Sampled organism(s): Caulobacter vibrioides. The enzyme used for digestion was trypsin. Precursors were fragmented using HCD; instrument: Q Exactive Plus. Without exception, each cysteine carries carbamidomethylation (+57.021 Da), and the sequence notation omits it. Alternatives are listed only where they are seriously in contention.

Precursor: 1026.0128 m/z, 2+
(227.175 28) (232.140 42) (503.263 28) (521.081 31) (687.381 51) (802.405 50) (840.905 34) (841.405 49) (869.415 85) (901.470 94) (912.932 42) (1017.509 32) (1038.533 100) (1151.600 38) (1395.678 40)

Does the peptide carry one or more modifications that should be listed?
None.

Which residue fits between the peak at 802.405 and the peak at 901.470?
Observed difference: 99.065. Matching residue: valine (V). Residue mass: 99.068.

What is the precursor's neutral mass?
Applying (m/z − 1.00728) × 2 yields 2050.011 Da.

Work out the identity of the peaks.
227.175 is b2; 232.140 is y2; 503.263 is y5; 687.381 is y7; 802.405 is y8; 840.905 is y16^2+; 841.405 is y16^2+ isotope; 869.415 is y17^2+; 901.470 is y9; 912.932 is y18^2+; 1017.509 is precursor-NH3^2+; 1038.533 is y10; 1151.600 is y11; 1395.678 is y13

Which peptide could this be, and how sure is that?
{"ILSGPGMEDLHVDLAAAEGR": "99%"}